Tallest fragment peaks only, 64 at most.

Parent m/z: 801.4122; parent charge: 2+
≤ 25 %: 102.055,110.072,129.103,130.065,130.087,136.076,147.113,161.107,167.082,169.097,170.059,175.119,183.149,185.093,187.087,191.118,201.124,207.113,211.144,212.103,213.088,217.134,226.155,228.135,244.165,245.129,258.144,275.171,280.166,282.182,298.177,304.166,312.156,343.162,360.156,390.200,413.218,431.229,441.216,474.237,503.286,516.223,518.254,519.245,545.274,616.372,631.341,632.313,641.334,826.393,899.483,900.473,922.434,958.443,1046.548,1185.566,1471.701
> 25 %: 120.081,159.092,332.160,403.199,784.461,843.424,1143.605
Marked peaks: immonium E at 102.055, immonium F at 120.081, y1-H2O at 129.103, y1-NH3 at 130.087, y1 at 147.113, int(PA) at 169.097, int(DP-CO) at 185.093, int(LS) at 201.124, b2-H2O at 207.113, int(DP) at 213.088, int(FP-CO) at 217.134, int(LN) at 228.135, int(FP) at 245.129, y2-H2O at 258.144, int(PAI) at 282.182, b3 at 312.156, int(SFP) at 332.160, int(PFD) at 360.156, y3 at 390.200, b4-H2O at 441.216, y4 at 503.286, y5 at 616.372, int(PFDPAI) at 641.334, y7 at 784.461, y8 at 899.483, y9 at 1046.548, y10 at 1143.605
Plausible peptides:
- [-17.0265]-QLSFPFDPAILNEK, secure, 99%
Mass error: -2.4 ppm | Matched intensity: 59% | Backbone bonds with an ion: 9 of 13 | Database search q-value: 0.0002 | Protein: Uncharacterized protein (Tb11.47.0007, Q387B0) | Position in protein: 763-776 | Organism: Trypanosoma brucei | Neutral mass: 1600.810 Da | Order taken from the database: Q1-S3, P8-A9, N12-E13

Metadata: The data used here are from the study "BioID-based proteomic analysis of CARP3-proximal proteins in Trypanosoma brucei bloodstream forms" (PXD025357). Material from Trypanosoma brucei was analysed. Digestion was done with trypsin. The instrument used was Q Exactive. Multiply charged fragments may be listed at their singly charged m/z, since the data were charge-deconvoluted.